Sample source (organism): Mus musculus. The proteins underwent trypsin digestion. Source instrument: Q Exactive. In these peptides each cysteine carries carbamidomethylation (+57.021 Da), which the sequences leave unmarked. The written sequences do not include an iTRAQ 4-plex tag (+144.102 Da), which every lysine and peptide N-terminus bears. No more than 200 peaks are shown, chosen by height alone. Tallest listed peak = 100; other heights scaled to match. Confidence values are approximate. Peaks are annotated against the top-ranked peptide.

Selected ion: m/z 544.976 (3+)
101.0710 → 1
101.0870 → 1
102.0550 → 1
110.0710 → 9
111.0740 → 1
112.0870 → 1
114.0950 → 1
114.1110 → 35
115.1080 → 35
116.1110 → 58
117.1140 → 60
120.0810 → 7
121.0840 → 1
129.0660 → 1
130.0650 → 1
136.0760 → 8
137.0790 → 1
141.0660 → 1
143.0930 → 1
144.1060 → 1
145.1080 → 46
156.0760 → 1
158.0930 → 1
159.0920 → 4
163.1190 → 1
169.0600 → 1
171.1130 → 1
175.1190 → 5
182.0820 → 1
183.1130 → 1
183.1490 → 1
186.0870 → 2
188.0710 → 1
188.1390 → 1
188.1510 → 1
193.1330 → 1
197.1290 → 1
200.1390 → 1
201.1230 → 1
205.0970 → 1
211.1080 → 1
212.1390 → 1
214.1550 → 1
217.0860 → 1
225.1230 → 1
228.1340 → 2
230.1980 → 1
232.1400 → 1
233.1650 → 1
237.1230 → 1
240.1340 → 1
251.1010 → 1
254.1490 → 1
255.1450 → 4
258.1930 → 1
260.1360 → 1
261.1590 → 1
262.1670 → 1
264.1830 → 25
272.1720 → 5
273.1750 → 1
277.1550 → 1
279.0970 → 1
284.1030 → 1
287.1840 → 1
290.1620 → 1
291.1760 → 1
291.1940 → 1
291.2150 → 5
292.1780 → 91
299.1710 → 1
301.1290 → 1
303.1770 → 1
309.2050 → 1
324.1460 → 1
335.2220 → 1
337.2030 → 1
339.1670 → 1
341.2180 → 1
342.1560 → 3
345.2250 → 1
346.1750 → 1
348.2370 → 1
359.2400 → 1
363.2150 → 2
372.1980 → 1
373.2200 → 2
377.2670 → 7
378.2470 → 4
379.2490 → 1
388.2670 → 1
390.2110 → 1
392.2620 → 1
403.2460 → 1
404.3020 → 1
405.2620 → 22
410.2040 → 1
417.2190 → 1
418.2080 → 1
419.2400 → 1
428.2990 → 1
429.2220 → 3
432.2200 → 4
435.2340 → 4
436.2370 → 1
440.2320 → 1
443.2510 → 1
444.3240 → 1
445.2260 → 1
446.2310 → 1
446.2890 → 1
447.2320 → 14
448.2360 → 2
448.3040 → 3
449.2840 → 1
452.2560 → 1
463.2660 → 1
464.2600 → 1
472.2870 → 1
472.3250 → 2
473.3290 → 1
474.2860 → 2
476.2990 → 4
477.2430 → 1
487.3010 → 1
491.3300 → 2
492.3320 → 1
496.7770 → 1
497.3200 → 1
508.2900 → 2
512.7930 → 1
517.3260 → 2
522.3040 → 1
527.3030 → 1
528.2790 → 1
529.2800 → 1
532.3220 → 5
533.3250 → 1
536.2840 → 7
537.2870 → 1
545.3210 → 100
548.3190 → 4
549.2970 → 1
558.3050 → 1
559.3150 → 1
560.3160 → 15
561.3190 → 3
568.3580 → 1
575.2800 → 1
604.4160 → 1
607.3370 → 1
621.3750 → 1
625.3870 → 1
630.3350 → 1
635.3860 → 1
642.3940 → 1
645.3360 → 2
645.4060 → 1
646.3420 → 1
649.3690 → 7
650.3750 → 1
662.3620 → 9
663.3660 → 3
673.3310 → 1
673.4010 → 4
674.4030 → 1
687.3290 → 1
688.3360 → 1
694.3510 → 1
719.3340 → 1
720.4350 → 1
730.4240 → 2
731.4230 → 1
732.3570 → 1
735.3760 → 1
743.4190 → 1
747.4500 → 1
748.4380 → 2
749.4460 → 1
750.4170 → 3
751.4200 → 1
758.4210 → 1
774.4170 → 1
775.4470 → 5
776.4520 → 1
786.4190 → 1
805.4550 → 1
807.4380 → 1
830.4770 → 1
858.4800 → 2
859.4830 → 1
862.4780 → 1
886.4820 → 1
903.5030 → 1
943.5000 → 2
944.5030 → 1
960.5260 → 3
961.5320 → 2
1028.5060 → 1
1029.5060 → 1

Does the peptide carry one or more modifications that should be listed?
No, none.

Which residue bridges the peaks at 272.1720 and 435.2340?
The observed gap, 163.0620, agrees with the residue mass of tyrosine (Y), 163.0633.

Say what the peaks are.
175.1190 -> y1, 272.1720 -> y2, 435.2340 -> y3, 548.3190 -> y4, 662.3620 -> y5, 775.4470 -> y6, 903.5030 -> y7, 452.2560 -> y7++, 960.5260 -> y8, 232.1400 -> b1, 303.1770 -> b2, 390.2110 -> b3, 447.2320 -> b4, 560.3160 -> b5, 673.4010 -> b6, 730.4240 -> b7, 858.4800 -> b8, 158.0930 -> y1-NH3, 255.1450 -> y2-NH3, 418.2080 -> y3-NH3, 645.3360 -> y5-NH3, 758.4210 -> y6-NH3, 886.4820 -> y7-NH3, 943.5000 -> y8-NH3, 372.1980 -> b3-H2O, 429.2220 -> b4-H2O, 419.2400 -> a4, 532.3220 -> a5, 645.4060 -> a6, 299.1710 -> int LGQ, 341.2180 -> int LNL, 101.0710 -> immonium Q, 112.0870 -> immonium R-NH3, 136.0760 -> immonium Y, 145.1080 -> whole tag, 114.1110 -> reporter ion, 115.1080 -> reporter ion, 116.1110 -> reporter ion, 117.1140 -> reporter ion, 137.0790 -> immonium Y isotope, 273.1750 -> y2 isotope, 436.2370 -> y3 isotope, 448.2360 -> b4 isotope, 533.3250 -> a5 isotope, 561.3190 -> b5 isotope, 646.3420 -> y5-NH3 isotope, 663.3660 -> y5 isotope, 674.4030 -> b6 isotope, 731.4230 -> b7 isotope, 776.4520 -> y6 isotope, 859.4830 -> b8 isotope, 944.5030 -> y8-NH3 isotope, 961.5320 -> y8 isotope

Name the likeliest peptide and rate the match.
SASGILGQLNLYPR, probability 0.99

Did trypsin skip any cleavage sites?
None were missed.